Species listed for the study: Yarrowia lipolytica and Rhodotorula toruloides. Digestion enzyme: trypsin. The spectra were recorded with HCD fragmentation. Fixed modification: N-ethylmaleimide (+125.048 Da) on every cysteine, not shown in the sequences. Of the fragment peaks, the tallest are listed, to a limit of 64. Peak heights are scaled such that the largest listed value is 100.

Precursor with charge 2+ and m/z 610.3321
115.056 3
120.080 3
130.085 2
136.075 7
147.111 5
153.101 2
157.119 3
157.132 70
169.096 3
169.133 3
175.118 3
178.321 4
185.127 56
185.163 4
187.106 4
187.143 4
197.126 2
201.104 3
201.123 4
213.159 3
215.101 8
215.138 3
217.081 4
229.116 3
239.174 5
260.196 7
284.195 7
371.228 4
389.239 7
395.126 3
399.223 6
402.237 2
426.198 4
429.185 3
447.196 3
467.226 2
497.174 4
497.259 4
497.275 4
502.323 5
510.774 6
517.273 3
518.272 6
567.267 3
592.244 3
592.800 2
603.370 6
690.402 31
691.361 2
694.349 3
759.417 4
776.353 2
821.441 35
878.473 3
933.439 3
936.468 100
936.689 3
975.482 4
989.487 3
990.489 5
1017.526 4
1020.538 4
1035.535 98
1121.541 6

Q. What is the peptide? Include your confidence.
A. ALVDMSTIELK [99%]

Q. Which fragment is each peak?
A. 147.111 = y1, 260.196 = y2, 389.239 = y3, 502.323 = y4, 603.370 = y5, 690.402 = y6, 821.441 = y7, 936.468 = y8, 1035.535 = y9, 518.272 = y9^2, 185.127 = b2, 284.195 = b3, 399.223 = b4, 130.085 = y1-NH3, 371.228 = y3-H2O, 1017.526 = y9-H2O, 157.132 = a2, 185.163 = internal LV-CO, 187.106 = internal VD-CO, 187.143 = internal TI-CO, 197.126 = internal TI-H2O, 213.159 = internal LV, 215.101 = internal VD, 215.138 = internal TI

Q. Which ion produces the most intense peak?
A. Ion y8 is the peak at m/z 936.468: the last 8 residues (DMSTIELK), charge 1+.

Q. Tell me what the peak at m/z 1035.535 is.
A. The peak at m/z 1035.535 is y9: the last 9 residues (VDMSTIELK), charge 1+.

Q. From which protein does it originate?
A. Plasma membrane ATPase (Rt10032_c17g5871, A0A511KQR0, Rhodotorula toruloides), residues 69 to 79 (not unique: other genes encoding it, 2).